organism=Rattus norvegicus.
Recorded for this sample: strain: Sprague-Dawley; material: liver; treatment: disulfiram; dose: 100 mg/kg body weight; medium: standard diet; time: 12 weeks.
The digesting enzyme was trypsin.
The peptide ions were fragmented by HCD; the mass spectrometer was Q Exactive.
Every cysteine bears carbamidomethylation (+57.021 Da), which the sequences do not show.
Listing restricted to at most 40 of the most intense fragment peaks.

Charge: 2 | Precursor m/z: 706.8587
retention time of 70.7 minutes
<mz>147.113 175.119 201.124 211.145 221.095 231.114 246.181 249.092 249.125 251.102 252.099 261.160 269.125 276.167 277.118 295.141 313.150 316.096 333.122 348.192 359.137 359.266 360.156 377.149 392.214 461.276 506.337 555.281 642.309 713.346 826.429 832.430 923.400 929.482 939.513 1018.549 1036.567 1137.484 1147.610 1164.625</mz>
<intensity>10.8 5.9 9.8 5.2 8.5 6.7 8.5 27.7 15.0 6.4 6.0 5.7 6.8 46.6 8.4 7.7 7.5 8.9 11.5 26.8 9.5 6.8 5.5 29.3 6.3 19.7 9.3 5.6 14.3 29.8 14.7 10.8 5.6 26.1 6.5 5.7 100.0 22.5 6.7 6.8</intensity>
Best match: M[+15.9949]TQPLIASYSASK (0.99)
Mods: oxidation on M1 | Elemental formula: C61H101N15O21S | Monoisotopic mass: 1411.7017 Da | Precursor mass error: +0.8 ppm | Bonds covered: 9 of 12 | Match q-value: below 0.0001
Fragment matches:
m/z 1036.567: y10+
m/z 713.346: y7+
m/z 377.149: b3+
m/z 249.092: b2+
m/z 826.429: y8+
m/z 642.309: y6+
m/z 147.113: y1+
m/z 359.137: b3-H2O+
m/z 221.095: a2+
m/z 313.150: b3-CH4SO+
m/z 1164.625: y11+
m/z 939.513: y9+
m/z 251.102: int. SY
m/z 392.214: y4+
m/z 1018.549: y10-H2O+
m/z 555.281: y5+
m/z 211.145: int. PL